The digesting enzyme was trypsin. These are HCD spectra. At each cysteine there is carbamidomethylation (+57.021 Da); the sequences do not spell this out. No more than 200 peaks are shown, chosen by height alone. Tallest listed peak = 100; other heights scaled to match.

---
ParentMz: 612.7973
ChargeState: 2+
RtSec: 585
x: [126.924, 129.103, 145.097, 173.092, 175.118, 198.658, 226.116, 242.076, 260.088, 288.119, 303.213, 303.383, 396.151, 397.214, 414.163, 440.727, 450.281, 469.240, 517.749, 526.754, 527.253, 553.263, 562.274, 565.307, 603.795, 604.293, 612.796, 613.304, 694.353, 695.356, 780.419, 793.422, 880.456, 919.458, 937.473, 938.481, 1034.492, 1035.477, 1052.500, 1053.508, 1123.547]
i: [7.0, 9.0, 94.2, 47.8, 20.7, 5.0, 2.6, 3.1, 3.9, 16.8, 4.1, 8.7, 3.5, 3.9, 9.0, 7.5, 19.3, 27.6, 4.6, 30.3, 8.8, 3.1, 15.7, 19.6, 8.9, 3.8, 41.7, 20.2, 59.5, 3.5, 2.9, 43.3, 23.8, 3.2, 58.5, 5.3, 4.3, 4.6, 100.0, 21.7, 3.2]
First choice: TADGSVEDFKR
Estimated probability: 99%
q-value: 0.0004 | Neutral mass: 1223.580 Da | Termini: one end was not made by the enzyme
Peak identities: 145.097 = a2; 173.092 = b2; 175.118 = y1; 242.076 = int. DGS-H2O; 260.088 = int. DGS; 288.119 = b3; 303.213 = y2; 397.214 = y6++; 414.163 = b5-H2O; 440.727 = y7++; 450.281 = y3; 469.240 = y8++; 517.749 = y9-H2O++; 526.754 = y9++; 527.253 = y9++ 13C; 553.263 = y10-H2O++; 562.274 = y10++; 565.307 = y4; 603.795 = p-H2O++; 604.293 = p-H2O++ 13C; 612.796 = p++; 694.353 = y5; 695.356 = y5 13C; 793.422 = y6; 880.456 = y7; 919.458 = y8-H2O; 937.473 = y8; 938.481 = y8 13C; 1034.492 = y9-H2O; 1035.477 = y9-NH3; 1052.500 = y9; 1053.508 = y9 13C; 1123.547 = y10